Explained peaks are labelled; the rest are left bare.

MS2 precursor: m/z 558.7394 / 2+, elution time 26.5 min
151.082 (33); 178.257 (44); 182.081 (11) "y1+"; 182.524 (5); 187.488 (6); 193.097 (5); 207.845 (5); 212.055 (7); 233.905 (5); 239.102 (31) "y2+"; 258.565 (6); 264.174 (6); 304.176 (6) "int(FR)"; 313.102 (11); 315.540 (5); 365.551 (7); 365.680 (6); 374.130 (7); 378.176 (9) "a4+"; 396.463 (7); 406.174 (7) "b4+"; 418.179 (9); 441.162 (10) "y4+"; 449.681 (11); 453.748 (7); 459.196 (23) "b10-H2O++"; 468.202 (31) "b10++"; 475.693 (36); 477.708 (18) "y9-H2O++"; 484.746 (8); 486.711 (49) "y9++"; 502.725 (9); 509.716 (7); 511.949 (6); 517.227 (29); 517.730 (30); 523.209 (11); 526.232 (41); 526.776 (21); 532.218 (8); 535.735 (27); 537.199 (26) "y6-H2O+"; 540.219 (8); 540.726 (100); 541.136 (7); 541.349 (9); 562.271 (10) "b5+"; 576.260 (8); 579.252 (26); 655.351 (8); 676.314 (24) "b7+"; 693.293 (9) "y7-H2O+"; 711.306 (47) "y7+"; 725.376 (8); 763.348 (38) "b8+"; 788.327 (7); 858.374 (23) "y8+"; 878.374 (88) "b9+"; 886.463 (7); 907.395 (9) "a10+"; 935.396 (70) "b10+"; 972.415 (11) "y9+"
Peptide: GSNFRGGSDGY 99%
Elemental formula: C46H65N15O18 | Monoisotopic mass: 1115.4632 Da | Error: +0.9 ppm | Bond coverage: 8 of 10 | Source protein: Heterogeneous nuclear ribonucleoproteins A2/B1 (HNRNPA2B1, P22626) | Residues: 224-234 | Protein's organism: Homo sapiens | Observed mass: 1115.464 Da | Residues whose order the peaks leave open: G1-S2

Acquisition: Source organism: Homo sapiens. Experimental condition: material: brain tumor tissue; clinical group: medulloblastoma; extract: HLA class I immunoprecipitation (W6/32). Undigested sample; no protease applied. Measured on Orbitrap Fusion Lumos (CID).